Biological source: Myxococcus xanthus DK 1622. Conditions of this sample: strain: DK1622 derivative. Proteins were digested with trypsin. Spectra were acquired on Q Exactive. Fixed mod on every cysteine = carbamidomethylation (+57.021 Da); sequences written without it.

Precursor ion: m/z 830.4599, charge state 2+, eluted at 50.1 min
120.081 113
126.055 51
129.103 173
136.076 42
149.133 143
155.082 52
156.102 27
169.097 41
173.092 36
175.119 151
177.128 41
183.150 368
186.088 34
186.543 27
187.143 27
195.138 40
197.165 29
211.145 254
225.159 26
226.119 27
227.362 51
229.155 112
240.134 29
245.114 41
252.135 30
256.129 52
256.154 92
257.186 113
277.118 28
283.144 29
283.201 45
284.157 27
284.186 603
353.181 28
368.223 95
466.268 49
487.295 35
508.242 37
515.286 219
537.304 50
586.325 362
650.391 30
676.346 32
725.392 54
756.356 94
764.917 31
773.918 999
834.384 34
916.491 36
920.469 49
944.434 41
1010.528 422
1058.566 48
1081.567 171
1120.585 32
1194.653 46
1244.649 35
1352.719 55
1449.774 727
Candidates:
1. LPPGTLAPEGIYYLR 0.99
Modifications: none
Formula: C79H122N18O21
Theoretical neutral mass: 1658.9032 Da
Precursor mass error: +1.2 ppm
Explained intensity: 54%
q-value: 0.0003
Taxon: Myxococcus xanthus
Neutral mass: 1658.905 Da
Stretches of unproven order: G4-T5, P8-L14
Fragment matches: {"136.076": "immonium Y", "155.082": "int PG", "169.097": "int AP", "175.119": "y1", "183.150": "a2", "211.145": "b2", "252.135": "int PPG", "256.129": "int PGT", "353.181": "int PPGT", "466.268": "b5", "537.304": "int PPGTLA", "650.391": "b7", "725.392": "y13^2", "764.917": "y14-H2O^2", "773.918": "y14^2", "1010.528": "y8", "1081.567": "y9", "1194.653": "y10", "1352.719": "y12", "1449.774": "y13"}